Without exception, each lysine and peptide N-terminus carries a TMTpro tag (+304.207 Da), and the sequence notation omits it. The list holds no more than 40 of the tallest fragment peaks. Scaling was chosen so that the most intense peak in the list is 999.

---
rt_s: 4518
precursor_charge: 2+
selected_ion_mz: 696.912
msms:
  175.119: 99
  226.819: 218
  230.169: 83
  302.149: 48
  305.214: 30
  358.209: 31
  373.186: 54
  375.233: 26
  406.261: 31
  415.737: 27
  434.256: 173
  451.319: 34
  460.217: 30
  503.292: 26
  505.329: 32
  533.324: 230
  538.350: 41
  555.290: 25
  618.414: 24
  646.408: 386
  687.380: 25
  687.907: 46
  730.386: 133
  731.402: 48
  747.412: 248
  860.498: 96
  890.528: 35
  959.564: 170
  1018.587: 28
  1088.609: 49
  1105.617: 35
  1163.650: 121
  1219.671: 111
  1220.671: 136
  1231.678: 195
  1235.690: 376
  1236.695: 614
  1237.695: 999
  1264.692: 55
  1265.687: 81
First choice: EVIPFGASLR - almost certain, 99%
Calculated mass: 1391.8097 Da | Matched intensity: 38% | Bond coverage: 7 of 9 | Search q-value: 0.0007 | Residues the ladder does not order: P4-F5, G6-A7
Explained peaks: y1 175.119 | internal PFG 302.149 | cleaved tag 305.214 | y3-NH3 358.209 | internal PFGA 373.186 | y3 375.233 | a1 406.261 | b1 434.256 | internal PFGAS 460.217 | y5 503.292 | a2 505.329 | b2 533.324 | a3 618.414 | b3 646.408 | precursor-H2O²⁺ 687.907 | y7-NH3 730.386 | y7 747.412 | y8 860.498 | b5 890.528 | y9 959.564 | b7 1018.587 | b8 1105.617

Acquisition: Enzyme: trypsin. What were the spectra measured on? Orbitrap Fusion Lumos.